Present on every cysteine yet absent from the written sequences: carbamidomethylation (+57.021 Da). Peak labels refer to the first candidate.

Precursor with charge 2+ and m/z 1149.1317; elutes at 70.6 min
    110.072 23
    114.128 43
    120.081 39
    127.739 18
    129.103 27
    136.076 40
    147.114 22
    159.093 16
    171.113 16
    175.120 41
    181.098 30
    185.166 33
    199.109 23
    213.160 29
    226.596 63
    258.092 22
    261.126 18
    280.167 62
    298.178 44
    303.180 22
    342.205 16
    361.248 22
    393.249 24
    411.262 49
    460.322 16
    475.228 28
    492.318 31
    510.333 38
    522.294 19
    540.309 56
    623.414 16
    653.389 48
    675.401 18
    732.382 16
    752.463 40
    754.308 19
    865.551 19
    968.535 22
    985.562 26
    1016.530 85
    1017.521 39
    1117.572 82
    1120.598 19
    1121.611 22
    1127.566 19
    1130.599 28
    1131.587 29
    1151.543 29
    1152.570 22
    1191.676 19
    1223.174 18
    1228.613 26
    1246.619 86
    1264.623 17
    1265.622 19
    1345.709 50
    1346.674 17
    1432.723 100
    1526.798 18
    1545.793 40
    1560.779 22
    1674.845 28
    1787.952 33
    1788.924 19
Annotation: y1 +K = 147.114, y3 +TL = 361.248, y4 +V = 460.322, y6 +SQ = 675.401, y9 +PDE = 1016.530, y10 +T = 1117.572, y11 +E = 1246.619, y12 +V = 1345.709, y13 +S = 1432.723, y14 +I = 1545.793, y15 +E = 1674.845, y16 +I = 1787.952, b2 +VL = 213.160, b4 +PT = 411.262, b5 +V = 510.333, b6 +I = 623.414, b7 +E = 752.463, b8 +I = 865.551, y1-H2O = 129.103, y11-H2O = 1228.613, b4-H2O = 393.249, b5-H2O = 492.318, a2 = 185.166, internal PT-CO = 171.113, internal PT-H2O = 181.098, internal PT = 199.109, internal PTV-H2O = 280.167, internal PTV = 298.178, internal VIE = 342.205, internal PTVIE = 540.309, internal PTVIEI = 653.389
Suggested sequence: VLPTVIEISVETPDESQVTLK 99%
Mass error: +3.3 ppm
Order not shown by the fragments: V1-L2, P3-T4, P13-E15, S16-Q17, T19-L20

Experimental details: Sample origin: Arabidopsis thaliana. Conditions of this sample: strain: Col-0; genotype: wild type; treatment: 15N metabolic labelling. Digest: trypsin. The spectra come from Orbitrap Exploris 240, and fragmentation was by HCD.